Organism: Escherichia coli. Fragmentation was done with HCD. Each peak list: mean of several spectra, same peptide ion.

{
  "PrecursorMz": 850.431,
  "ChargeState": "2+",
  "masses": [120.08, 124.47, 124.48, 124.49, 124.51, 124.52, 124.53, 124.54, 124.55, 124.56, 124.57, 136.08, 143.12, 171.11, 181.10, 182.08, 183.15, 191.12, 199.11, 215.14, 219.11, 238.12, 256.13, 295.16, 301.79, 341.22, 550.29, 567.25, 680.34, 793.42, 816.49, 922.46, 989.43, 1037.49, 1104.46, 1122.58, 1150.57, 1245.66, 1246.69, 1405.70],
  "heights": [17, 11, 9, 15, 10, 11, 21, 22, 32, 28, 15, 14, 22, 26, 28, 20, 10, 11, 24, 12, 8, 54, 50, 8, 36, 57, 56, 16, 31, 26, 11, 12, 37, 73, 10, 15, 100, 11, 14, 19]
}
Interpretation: GEATAHLIEDIPTGIY, 0.99
Modifications: none
Chemical formula: C76H118N18O26
Matched intensity: 49%
Source protein: Soluble pyridine nucleotide transhydrogenase (sthA, P27306)
Identified fragments: 182.08: y1; 295.16: y2; 550.29: y5; 567.25: b6; 680.34: b7; 793.42: b8; 922.46: b9; 1037.49: b10; 1150.57: b11; 1405.70: b14; 1122.58: a11; 238.12: internal PTG-H2O; 256.13: internal PTG; 136.08: Y immonium